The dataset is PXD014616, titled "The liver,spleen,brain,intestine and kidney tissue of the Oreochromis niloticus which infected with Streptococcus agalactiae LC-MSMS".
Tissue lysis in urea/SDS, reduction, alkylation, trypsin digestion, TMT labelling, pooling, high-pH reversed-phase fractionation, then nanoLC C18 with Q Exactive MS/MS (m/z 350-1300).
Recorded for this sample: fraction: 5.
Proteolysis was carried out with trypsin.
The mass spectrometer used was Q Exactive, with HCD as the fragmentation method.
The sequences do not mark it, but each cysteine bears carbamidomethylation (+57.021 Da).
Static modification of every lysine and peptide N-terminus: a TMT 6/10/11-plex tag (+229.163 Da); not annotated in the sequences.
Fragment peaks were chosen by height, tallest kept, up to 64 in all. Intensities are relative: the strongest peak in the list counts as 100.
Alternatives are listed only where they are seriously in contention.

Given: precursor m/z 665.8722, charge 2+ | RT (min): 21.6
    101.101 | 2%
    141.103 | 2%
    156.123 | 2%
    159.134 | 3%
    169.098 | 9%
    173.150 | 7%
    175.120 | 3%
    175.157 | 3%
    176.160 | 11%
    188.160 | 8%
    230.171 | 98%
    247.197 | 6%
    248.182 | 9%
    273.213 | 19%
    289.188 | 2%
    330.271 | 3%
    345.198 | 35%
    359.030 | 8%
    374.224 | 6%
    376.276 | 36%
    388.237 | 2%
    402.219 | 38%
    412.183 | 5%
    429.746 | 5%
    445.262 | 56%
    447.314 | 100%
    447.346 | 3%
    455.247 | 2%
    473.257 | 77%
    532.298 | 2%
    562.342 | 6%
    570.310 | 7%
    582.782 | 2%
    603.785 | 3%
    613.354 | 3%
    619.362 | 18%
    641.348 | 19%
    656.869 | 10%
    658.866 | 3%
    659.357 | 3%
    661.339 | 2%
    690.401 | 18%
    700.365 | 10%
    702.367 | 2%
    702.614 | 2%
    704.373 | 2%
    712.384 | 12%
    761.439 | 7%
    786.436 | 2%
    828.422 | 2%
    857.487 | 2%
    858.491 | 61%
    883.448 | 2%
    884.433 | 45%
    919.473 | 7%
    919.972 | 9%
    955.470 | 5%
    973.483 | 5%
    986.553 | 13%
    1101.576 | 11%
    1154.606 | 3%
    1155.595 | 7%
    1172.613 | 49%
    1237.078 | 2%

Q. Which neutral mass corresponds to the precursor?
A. The expression (m/z − 1.00728) × 2 evaluates to 1329.730 Da.

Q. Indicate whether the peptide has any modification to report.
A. No, there is none to report.

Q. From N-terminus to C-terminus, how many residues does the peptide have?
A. It contains 10 residues.

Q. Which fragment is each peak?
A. [(376.276, "y1"), (447.314, "y2"), (562.342, "y3"), (619.362, "y4"), (690.401, "y5"), (761.439, "y6"), (858.491, "y7"), (429.746, "y7²⁺"), (986.553, "y9"), (345.198, "b1"), (402.219, "b2"), (473.257, "b3"), (570.310, "b4"), (641.348, "b5"), (712.384, "b6"), (884.433, "b8"), (955.470, "b9"), (455.247, "b3-H2O"), (374.224, "a2"), (445.262, "a3"), (613.354, "a5"), (656.869, "p-H2O²⁺"), (141.103, "internal AP-CO"), (169.098, "internal AP"), (412.183, "internal PAAGD"), (230.171, "whole tag")]

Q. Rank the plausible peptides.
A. DGAPAAGDAK [almost certain]